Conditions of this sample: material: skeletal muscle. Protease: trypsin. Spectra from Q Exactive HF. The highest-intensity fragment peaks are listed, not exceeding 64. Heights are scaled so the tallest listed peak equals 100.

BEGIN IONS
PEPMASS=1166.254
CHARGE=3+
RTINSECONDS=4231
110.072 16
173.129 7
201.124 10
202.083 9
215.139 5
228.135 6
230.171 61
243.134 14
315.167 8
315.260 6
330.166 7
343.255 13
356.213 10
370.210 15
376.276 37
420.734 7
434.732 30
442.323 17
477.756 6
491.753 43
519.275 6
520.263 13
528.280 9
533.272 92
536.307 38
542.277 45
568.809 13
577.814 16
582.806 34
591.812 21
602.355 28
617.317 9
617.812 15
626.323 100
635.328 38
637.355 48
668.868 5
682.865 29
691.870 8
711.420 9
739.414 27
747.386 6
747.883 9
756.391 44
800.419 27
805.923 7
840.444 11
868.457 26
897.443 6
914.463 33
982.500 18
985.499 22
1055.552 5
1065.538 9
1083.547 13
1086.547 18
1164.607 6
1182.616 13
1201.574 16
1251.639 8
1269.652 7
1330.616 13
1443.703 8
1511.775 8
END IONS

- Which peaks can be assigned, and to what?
  376.276 [y1+ +K[+229.1629]]; 536.307 [y2+ +C[+57.0215]]; 637.355 [y3+ +T]; 800.419 [y4+ +Y]; 914.463 [y5+ +N]; 985.499 [y6+ +A]; 1086.547 [y7+ +T]; 1201.574 [y8+ +D]; 1330.616 [y9+ +E]; 1443.703 [y10+ +L]; 343.255 [b1+ +[+229.1629]-L]; 442.323 [b2+ +V]; 602.355 [b3+ +C[+57.0215]]; 739.414 [b4+ +H]; 370.210 [b4++]; 868.457 [b5+ +E]; 434.732 [b5++]; 982.500 [b6+ +N]; 491.753 [b6++]; 1083.547 [b7+ +T]; 542.277 [b7++]; 1182.616 [b8+ +V]; 591.812 [b8++]; 1269.652 [b9+ +S]; 635.328 [b9++]; 691.870 [b10++ +L]; 1511.775 [b11+ +E]; 756.391 [b11++]; 805.923 [b12++ +V]; 519.275 [y2-NH3+]; 897.443 [y5-NH3+]; 1065.538 [b7-H2O+]; 533.272 [b7-H2O++]; 1164.607 [b8-H2O+]; 582.806 [b8-H2O++]; 1251.639 [b9-H2O+]; 626.323 [b9-H2O++]; 682.865 [b10-H2O++]; 747.386 [b11-H2O++]; 747.883 [b11-NH3++]; 840.444 [b13-H2O++]; 315.260 [a1+]; 711.420 [a4+]; 1055.552 [a7+]; 173.129 [TV-CO internal]; 201.124 [TV internal]; 202.083 [SN internal]; 215.139 [LE-CO internal]; 228.135 [NL internal]; 243.134 [LE internal]; 315.167 [NTV internal]; 330.166 [SLE internal]; 110.072 [Imm-H]; 230.171 [intact tag]

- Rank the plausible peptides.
  1. [+229.1629]-LVC[+57.0215]HENTVSLEVSNLELEDTANYTC[+57.0215]K[+229.1629] [99%]